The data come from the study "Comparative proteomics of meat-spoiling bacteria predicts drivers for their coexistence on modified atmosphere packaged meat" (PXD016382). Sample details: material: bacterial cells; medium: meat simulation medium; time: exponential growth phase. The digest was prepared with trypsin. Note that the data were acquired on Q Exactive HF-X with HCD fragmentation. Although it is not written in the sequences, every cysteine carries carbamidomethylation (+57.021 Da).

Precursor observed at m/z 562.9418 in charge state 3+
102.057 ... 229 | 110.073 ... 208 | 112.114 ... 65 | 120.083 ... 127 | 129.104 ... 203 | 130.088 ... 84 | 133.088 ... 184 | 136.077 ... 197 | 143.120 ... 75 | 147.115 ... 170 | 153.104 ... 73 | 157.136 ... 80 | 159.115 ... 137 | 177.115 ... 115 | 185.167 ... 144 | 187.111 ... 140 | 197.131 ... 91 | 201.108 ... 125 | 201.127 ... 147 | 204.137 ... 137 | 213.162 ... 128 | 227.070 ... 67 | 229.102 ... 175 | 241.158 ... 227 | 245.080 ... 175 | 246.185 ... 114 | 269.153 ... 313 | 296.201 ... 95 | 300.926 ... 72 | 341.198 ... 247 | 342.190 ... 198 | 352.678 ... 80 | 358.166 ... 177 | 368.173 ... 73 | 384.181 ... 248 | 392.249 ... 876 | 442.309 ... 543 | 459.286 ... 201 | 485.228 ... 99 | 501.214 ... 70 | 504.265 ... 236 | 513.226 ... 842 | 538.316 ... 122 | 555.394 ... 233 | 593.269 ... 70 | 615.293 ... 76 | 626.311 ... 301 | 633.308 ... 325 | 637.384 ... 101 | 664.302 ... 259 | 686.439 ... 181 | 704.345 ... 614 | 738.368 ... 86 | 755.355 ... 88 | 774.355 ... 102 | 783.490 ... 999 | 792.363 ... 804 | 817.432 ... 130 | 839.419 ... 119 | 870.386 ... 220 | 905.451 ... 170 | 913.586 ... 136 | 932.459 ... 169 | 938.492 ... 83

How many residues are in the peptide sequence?
Length: 14 residues.

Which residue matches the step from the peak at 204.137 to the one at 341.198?
The gap equals 137.061 and corresponds to histidine (H), which has a residue mass of 137.059.

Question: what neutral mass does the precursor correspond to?
A neutral mass of 1685.804 Da follows from (m/z − 1.00728) × 3.

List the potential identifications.
1. [+26.0157]-IEDELEDLAEYHGK: probable, 90%

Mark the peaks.
147.115	y1
204.137	y2
341.198	y3
504.265	y4
633.308	y5
704.345	y6
352.678	y6^2
817.432	y7
932.459	y8
774.355	y13^2
269.153	b2
384.181	b3
513.226	b4
626.311	b5
755.355	b6
870.386	b7
129.104	y1-H2O
130.088	y1-NH3
187.111	y2-NH3
615.293	y5-H2O
112.114	a1
241.158	a2
485.228	a4
358.166	internal DEL
501.214	internal AEYH
102.057	imm E
110.073	imm H
136.077	imm Y

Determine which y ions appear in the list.
y1, y2, y3, y4, y5, y6, y7, y8 and y13.

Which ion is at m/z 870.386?
The peak at m/z 870.386 is the ion b7, which here means the first 7 residues (IEDELED), charge 1+.